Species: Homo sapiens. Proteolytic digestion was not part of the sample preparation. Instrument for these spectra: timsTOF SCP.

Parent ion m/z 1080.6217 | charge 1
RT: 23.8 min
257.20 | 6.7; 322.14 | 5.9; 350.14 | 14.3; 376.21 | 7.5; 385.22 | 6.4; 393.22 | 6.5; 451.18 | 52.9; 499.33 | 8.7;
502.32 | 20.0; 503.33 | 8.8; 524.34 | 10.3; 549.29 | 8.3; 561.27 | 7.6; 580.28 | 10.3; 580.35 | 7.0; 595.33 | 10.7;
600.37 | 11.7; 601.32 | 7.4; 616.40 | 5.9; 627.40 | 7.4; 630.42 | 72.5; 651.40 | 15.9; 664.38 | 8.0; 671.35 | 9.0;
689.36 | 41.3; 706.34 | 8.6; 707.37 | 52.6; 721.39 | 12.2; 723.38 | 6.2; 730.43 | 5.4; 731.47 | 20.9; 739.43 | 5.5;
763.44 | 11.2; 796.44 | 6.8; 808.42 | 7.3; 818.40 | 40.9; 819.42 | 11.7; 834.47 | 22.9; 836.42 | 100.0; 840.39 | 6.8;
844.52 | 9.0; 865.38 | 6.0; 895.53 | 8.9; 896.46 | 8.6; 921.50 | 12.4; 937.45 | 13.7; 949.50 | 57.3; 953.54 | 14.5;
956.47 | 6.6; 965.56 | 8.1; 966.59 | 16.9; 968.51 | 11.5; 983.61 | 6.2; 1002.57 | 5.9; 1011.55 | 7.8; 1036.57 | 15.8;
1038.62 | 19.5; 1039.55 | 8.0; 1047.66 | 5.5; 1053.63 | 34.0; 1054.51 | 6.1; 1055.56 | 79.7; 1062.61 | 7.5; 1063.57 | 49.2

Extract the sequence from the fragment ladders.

Precursor m/z = 1080.6217, charge = 1+, neutral mass = 1079.614 Da.

y series read C-terminus first; origin at water plus a proton (19.018):
y 502.32: +483.30 = an unassigned stretch
y 630.42: +128.10 = K
y 731.47: +101.05 = T
y 965.56: +234.09 = a gap that may be A + Y, or F + S (this step gives no order)
Gap between the last y ion and the whole peptide (MH+): 115.06 = D

b ladder (N-terminus first), start = proton (1.007):
b 350.14: +349.13 = a gap that may be W + Y (this step gives no order)
b 451.18: +101.04 = T
b 707.37: +256.19 = possibly K + K
b 836.42: +129.05 = E
b 949.50: +113.08 = L/I
Difference between MH+ less water and the last b ion: 113.11 = L/I

b 707.37 plus y 502.32 differs from the neutral mass plus two protons by 128.06 = K

Combined: D(234.09 Da)TKKELL. These steps give only the mass of each gap. Each L may be isoleucine.

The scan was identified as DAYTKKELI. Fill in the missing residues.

- AY: calculated 234.100, observed 234.09
Its calculated mass is 1079.586 Da, and the precursor gives 1079.614.

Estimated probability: 0.90
Fragment ions: 257.20: internal KK | 322.14: a3 | 350.14: b3 | 393.22: internal YTK | 451.18: b4 | 499.33: internal KKEL | 502.32: y4 | 503.33: y4 M+1 | 561.27: b5-H2O | 630.42: y5 | 689.36: b6-H2O | 707.37: b6 | 731.47: y6 | 808.42: a7 | 818.40: b7-H2O | 819.42: b7-H2O M+1 | 836.42: b7 | 921.50: a8 | 949.50: b8 | 965.56: y8 | 1062.61: precursor-H2O | 1063.57: precursor-NH3